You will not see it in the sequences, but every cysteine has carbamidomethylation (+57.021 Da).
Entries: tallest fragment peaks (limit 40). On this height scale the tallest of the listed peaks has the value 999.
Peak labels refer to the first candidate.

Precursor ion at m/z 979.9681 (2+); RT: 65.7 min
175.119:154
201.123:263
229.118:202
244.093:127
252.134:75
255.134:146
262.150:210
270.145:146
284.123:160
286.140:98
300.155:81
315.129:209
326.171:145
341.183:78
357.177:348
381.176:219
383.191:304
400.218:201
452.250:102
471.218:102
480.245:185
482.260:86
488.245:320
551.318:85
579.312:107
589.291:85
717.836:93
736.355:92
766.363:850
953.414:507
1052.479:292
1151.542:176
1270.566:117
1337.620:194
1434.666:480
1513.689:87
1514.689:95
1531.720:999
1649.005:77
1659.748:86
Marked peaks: y1 175.119; y2 262.150; y4 488.245; y5 589.291; y6 736.355; y8 953.414; y9 1052.479; y10 1151.542; y12 1337.620; y13 1434.666; y13++ 717.836; y14 1531.720; y14++ 766.363; b2 229.118; b3 300.155; b4 357.177; y4-NH3 471.218; y14-NH3 1514.689; a2 201.123; int PPG 252.134; int PGE 284.123; int GEV 286.140; int PPGE 381.176; int PGEV 383.191; int PPGEV 480.245; int PGEVV 482.260; int PPGEVV 579.312
Proposed peptides:
#1 DLAGAPPGEVVGCFTPQ[Deamidated]SR - 99%
Modified residues: deamidation on Q17 | Elemental formula: C84H131N23O29S | Calculated mass: 1957.9204 Da | Cleavages seen: 14 of 18 | Source protein: Plakophilin-3 (PKP3, Q9Y446) | Position in protein: 557-575 | Species: Homo sapiens | Measured neutral mass: 1957.922 Da | Residues the ladder does not order: D1-L2, G8-E9, G12-C13, P16-Q17

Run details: Sample from Homo sapiens. Conditions of this sample: clinical group: histologically normal; time: fetal; material: placenta; extract: basic reversed-phase peptide fractionation; method: basic reversed-phase fractionation, LTQ Orbitrap Elite; fraction: 03. Digest: trypsin. The spectra were recorded with HCD fragmentation.